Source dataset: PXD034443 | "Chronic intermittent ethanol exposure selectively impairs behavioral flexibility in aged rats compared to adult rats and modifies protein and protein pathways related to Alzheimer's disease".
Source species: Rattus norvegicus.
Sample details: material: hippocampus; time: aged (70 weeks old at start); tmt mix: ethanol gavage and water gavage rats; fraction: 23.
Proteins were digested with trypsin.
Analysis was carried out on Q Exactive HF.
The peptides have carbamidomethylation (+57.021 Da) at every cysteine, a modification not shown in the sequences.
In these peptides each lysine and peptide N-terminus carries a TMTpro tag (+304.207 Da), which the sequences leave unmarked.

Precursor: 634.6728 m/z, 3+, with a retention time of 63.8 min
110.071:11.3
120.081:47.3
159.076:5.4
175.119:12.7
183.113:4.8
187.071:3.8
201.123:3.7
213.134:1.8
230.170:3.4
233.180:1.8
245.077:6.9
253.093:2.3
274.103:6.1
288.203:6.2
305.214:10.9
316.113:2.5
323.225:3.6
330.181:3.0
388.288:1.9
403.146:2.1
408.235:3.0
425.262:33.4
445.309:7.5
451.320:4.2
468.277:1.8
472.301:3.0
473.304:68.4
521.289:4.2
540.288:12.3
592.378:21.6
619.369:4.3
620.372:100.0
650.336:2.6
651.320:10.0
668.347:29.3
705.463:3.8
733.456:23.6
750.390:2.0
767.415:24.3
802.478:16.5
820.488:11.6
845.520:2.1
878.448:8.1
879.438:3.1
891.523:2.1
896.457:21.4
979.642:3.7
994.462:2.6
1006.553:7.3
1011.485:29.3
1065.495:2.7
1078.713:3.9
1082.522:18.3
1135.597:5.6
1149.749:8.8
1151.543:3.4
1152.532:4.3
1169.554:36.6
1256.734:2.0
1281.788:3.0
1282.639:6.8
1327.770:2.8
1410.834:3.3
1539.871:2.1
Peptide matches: {"PAFLSADEVQDHLR": "secure"}
Mods: only the fixed ones; Precursor mass error: -0.1 ppm; Source protein: Ketimine reductase mu-crystallin (Crym, Q9QYU4); Location: 5-18; Measured neutral mass: 1900.997 Da; Stretches of unproven order: P1-A2
Peaks accounted for: [(110.071, "Imm-H"), (120.081, "Imm-F"), (159.076, "int(SA)"), (175.119, "y1"), (183.113, "int(LS-H2O)"), (187.071, "int(AD)"), (201.123, "int(LS)"), (213.134, "y3^2"), (245.077, "int(DE)"), (253.093, "int(DH)"), (274.103, "int(SAD)"), (288.203, "y2"), (305.214, "tag ion"), (316.113, "int(ADE)"), (403.146, "int(SADE)"), (408.235, "y3-NH3"), (425.262, "y3"), (445.309, "a2"), (473.304, "b2"), (540.288, "y4"), (592.378, "a3"), (620.372, "b3"), (650.336, "y5-H2O"), (651.320, "y5-NH3"), (668.347, "y5"), (705.463, "a4"), (733.456, "b4"), (750.390, "y6-NH3"), (767.415, "y6"), (802.478, "b5-H2O"), (820.488, "b5"), (878.448, "y7-H2O"), (879.438, "y7-NH3"), (891.523, "b6"), (896.457, "y7"), (994.462, "y8-NH3"), (1006.553, "b7"), (1011.485, "y8"), (1065.495, "y9-NH3"), (1082.522, "y9"), (1135.597, "b8"), (1151.543, "y10-H2O"), (1152.532, "y10-NH3"), (1169.554, "y10"), (1282.639, "y11")]